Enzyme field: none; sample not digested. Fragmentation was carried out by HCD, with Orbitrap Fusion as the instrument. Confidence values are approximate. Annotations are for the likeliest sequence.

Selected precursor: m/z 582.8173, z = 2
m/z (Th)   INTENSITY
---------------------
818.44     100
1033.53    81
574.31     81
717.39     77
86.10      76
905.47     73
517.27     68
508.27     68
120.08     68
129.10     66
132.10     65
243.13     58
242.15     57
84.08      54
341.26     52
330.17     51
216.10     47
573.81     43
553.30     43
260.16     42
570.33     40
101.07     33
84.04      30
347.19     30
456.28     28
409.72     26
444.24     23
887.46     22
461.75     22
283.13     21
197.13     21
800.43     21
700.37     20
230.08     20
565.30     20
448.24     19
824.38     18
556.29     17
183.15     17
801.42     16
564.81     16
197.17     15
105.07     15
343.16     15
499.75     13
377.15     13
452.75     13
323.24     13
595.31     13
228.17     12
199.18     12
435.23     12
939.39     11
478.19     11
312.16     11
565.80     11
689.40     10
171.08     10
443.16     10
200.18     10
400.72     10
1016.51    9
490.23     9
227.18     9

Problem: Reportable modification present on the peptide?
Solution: None to report.

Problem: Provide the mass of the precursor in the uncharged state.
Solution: The expression (m/z − 1.00728) × 2 evaluates to 1163.620 Da.

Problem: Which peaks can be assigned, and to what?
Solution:
y1 +L 132.10
y2 +Q 260.16
y3 +S 347.19
y4 +T 448.24
y5 +F 595.31
y7 +DN 824.38
b2 +KV 228.17
b3 +I 341.26
b4 +D 456.28
b5 +N 570.33
b6 +F 717.39
b7 +T 818.44
b7²⁺ 409.72
b8 +S 905.47
b9 +Q 1033.53
b9²⁺ 517.27
y2-H2O 242.15
y2-NH3 243.13
y3-NH3 330.17
b3-H2O 323.24
b5-NH3 553.30
b6-NH3 700.37
b7-H2O 800.43
b7-NH3 801.42
b7-H2O²⁺ 400.72
b8-H2O 887.46
b8-H2O²⁺ 444.24
b9-NH3 1016.51
b9-H2O²⁺ 508.27
a2 200.18
a6 689.40
parent-H2O²⁺ 573.81
parent-NH3²⁺ 574.31
internal SQ 216.10
internal DN 230.08
internal IDN 343.16
internal DNF 377.15
internal DNFT 478.19
internal IDNF 490.23
Q-NH3 immonium 84.04
K-NH3 immonium 84.08
L/I immonium 86.10
Q immonium 101.07
F immonium 120.08

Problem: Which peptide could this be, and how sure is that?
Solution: {"KVIDNFTSQL": "confident, 99%"}

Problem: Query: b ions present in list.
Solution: b2, b3, b4, b5, b6, b7, b8 and b9.

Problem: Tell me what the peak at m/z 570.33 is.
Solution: m/z 570.33: b5, the first 5 residues (KVIDN), charge 1+.